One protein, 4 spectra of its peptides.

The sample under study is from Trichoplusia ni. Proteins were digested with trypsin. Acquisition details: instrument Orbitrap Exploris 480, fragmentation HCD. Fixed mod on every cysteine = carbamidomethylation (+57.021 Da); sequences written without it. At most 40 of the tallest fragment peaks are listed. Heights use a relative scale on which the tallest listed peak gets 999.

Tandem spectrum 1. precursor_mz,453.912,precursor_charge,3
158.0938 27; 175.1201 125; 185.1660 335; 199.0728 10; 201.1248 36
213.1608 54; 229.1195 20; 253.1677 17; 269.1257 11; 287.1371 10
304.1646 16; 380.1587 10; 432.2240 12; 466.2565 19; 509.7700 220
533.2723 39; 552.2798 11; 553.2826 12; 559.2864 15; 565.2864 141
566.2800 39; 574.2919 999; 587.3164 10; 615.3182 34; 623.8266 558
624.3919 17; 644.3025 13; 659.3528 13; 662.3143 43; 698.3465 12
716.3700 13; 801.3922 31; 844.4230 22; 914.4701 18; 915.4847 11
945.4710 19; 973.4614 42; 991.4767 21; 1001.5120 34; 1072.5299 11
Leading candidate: LVESLRETQER
Conf.: confident
Competing matches: nothing close
Fragment annotation: y1+ 175.1201; y2+ 304.1646; y3+ 432.2240; y4+ 533.2723; y5+ 662.3143; y7++ 466.2565; y8++ 509.7700; y9++ 574.2919; y10++ 623.8266; b2+ 213.1608; y1-NH3+ 158.0938; y2-NH3+ 287.1371; y5-H2O+ 644.3025; y6-NH3+ 801.3922; y7-NH3+ 914.4701; y8-NH3+ 1001.5120; y9-H2O++ 565.2864; y10-NH3++ 615.3182; a2+ 185.1660; SL internal 201.1248; VE internal 229.1195

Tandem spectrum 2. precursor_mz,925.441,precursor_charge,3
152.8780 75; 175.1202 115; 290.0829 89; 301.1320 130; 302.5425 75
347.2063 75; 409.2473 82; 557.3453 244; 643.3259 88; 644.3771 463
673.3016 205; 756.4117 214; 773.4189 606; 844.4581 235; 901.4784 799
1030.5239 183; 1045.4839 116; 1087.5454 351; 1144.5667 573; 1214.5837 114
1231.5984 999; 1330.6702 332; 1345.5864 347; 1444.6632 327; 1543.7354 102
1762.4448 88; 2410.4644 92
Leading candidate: YHTLQLCEEGGGVVSGGEGAESPLTAR
Conf.: confident
Competing matches: nothing close
Fragment annotation: y1+ 175.1202; y3+ 347.2063; y5+ 557.3453; y6+ 644.3771; y7+ 773.4189; y8+ 844.4581; y9+ 901.4784; y10+ 1030.5239; y11+ 1087.5454; y12+ 1144.5667; y13+ 1231.5984; y14+ 1330.6702; b2+ 301.1320; b5+ 643.3259; b6+ 756.4117; b8+ 1045.4839; b12+ 1345.5864; b12++ 673.3016; b13+ 1444.6632; b14+ 1543.7354; y13-NH3+ 1214.5837; CE internal 290.0829

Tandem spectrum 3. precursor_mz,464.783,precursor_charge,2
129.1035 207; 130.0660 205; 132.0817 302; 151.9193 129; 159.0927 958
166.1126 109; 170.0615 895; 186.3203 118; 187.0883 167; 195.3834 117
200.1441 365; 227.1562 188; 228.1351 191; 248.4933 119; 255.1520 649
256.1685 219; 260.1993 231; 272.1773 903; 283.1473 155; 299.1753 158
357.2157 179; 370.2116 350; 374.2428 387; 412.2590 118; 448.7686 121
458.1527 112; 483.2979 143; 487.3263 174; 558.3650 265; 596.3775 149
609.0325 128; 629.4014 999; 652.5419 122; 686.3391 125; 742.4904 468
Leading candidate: WLAAINLK
Conf.: confident
Competing matches: nothing close
Fragment annotation: y2+ 260.1993; y3+ 374.2428; y4+ 487.3263; y5+ 558.3650; y6+ 629.4014; y7+ 742.4904; y1-H2O+ 129.1035; y3-NH3+ 357.2157; a2+ 272.1773; IN internal 228.1351; LAA internal 256.1685; AIN internal 299.1753; AAIN internal 370.2116; AINL internal 412.2590; imm. W 159.0927

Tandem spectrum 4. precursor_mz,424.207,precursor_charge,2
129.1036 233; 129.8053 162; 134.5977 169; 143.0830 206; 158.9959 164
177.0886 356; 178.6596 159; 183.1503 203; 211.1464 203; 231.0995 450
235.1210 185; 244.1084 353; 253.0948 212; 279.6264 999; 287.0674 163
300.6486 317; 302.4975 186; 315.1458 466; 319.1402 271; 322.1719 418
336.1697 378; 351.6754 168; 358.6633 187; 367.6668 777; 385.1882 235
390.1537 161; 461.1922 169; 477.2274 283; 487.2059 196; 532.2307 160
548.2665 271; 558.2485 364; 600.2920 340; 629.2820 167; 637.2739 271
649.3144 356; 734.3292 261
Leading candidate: LPHDHAAS
Conf.: probable
Competing matches: nothing close
Fragment annotation: y2+ 177.0886; y4+ 385.1882; y6+ 637.2739; y6++ 319.1402; y7+ 734.3292; y7++ 367.6668; b2+ 211.1464; b5+ 600.2920; b5++ 300.6486; b6++ 336.1697; y7-H2O++ 358.6633; a2+ 183.1503; HDH internal 390.1537; HDHA internal 461.1922; PHDH internal 487.2059; PHDHA internal 558.2485; PHDHAA internal 629.2820

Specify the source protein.
Liprin-alpha-1 isoform X1 (LOC113500255, A0A7E5W8E7).

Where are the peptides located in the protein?
LVESLRETQER (45-55), YHTLQLCEEGGGVVSGGEGAESPLTAR (693-719), WLAAINLK (1075-1082), LPHDHAAS (1144-1151).

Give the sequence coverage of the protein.
That is 54 of 1151 residues, so 5%.